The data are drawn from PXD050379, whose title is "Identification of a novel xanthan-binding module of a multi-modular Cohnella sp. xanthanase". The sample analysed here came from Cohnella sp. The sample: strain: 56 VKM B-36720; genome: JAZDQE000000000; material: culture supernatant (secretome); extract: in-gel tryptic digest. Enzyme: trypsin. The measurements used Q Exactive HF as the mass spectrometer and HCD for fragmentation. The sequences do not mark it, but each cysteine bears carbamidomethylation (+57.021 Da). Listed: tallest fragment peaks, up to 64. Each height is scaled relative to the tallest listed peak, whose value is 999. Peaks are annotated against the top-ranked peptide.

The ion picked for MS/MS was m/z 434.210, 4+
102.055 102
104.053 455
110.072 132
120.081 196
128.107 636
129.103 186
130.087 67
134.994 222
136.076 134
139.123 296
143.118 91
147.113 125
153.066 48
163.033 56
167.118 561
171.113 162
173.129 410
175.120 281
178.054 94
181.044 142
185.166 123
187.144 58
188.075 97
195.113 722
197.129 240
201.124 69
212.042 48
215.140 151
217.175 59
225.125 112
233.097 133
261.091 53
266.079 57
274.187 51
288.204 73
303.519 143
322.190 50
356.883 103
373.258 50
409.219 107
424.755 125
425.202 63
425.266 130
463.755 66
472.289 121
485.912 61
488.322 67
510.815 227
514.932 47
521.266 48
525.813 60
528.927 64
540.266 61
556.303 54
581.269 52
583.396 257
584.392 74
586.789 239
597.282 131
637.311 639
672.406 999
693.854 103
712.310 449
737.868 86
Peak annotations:
mz,ion
175.12,y1
288.20,y2
425.27,y3
556.30,y4
463.76,y7++
521.27,y8++
586.79,y9++
637.31,y10++
693.85,y11++
261.09,b2
233.10,a2
102.06,imm. E
104.05,imm. M
110.07,imm. H
Ranked matches:
1. MESLTMDRDVMHLR (prob. 99%)
Formula: C70H120N22O23S3; Monoisotopic mass: 1732.8059 Da; Explained intensity: 23%; Cleavages seen: 10 of 13; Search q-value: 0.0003; Source protein: Argininosuccinate synthase (argG, A0ABT6TX54); Location: 296-309; Observed mass: 1732.811 Da; Order not shown by the fragments: M1-E2, R8-V10